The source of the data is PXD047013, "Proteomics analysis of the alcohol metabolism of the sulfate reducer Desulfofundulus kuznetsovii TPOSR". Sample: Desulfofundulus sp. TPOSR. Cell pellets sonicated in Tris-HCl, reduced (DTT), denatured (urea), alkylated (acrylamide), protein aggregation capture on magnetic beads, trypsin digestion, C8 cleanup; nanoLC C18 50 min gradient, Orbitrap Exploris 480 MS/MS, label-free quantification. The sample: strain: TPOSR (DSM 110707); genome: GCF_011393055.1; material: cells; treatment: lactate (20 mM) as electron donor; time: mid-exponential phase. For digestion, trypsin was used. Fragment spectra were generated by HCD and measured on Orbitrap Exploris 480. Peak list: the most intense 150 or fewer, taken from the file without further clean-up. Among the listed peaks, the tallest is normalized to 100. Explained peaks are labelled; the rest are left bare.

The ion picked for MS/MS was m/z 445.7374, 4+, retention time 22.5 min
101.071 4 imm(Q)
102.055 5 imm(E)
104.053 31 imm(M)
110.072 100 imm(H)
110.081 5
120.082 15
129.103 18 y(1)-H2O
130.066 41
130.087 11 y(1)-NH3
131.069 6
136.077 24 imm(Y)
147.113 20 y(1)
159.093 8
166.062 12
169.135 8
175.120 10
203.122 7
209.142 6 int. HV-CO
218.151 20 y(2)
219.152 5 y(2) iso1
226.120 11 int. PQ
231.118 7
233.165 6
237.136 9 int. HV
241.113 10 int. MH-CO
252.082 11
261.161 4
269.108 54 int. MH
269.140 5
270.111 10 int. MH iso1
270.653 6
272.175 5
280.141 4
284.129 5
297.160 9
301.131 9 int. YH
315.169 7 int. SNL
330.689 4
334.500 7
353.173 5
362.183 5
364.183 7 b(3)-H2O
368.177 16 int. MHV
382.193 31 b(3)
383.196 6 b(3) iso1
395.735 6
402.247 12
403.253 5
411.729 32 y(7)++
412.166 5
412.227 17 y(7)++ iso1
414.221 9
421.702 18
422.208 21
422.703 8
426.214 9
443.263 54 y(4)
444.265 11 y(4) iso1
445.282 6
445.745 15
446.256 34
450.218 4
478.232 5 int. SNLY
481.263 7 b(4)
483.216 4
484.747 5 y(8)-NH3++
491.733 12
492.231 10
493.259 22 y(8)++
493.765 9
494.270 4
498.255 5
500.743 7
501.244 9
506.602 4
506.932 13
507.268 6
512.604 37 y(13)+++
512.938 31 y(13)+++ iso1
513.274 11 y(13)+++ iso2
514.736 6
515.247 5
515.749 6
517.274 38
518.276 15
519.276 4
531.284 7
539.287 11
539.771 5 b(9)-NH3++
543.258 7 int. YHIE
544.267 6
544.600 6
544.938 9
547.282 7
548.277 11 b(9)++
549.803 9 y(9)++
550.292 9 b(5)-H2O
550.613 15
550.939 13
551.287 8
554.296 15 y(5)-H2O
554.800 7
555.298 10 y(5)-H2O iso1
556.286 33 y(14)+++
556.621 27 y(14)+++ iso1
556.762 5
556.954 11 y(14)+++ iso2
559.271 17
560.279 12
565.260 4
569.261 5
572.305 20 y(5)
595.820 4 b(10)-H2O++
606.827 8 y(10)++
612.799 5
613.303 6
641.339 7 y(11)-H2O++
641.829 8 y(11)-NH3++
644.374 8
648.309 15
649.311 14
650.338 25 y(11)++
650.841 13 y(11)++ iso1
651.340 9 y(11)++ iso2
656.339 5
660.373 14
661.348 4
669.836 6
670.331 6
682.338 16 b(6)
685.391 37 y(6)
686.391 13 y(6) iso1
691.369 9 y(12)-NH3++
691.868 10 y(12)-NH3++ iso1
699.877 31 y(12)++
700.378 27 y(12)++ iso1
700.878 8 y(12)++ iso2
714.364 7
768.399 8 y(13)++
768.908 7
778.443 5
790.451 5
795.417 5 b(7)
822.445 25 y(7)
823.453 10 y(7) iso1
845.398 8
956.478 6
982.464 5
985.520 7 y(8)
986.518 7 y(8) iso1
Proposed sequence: LMHVSNLYHIEPQAK [very high]
Elemental formula: C80H126N22O22S
Intensity explained: 59%
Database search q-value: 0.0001
Protein match: Acetylornithine aminotransferase (argD, A0A1M6J1T1)
Position in protein: 71-85
Precursor neutral mass: 1778.920 Da
Order not fixed by the main ion series: P12-Q13